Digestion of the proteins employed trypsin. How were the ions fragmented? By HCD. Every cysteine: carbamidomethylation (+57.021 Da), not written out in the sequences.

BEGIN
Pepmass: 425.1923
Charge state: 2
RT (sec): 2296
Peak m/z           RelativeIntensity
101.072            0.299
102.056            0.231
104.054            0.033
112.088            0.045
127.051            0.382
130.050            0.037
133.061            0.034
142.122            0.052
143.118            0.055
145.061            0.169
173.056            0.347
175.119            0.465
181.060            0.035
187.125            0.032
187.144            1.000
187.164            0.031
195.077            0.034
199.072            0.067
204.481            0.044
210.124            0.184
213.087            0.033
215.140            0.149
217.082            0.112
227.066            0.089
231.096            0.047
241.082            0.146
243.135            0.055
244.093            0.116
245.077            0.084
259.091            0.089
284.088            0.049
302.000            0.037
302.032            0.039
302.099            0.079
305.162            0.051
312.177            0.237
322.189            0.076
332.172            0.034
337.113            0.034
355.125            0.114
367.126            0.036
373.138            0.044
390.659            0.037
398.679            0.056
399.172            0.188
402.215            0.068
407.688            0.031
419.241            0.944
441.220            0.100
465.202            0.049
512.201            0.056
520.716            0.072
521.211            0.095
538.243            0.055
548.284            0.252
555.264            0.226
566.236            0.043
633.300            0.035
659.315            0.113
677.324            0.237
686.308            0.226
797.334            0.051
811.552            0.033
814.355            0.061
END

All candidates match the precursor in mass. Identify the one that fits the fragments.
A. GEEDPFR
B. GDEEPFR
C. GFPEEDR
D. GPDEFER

B
Totals of matched b and y ions: 3 for A, 7 for B, 1 for C and 1 for D.

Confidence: very high, 99%
Annotation:
419.241: y3
175.119: y1
173.056: b2
548.284: y4
677.324: y5
102.056: E immonium
145.061: a2
659.315: y5-18
302.099: b3
322.189: y2
402.215: y3-17
305.162: y2-17
284.088: b3-18
112.088: R-17 immonium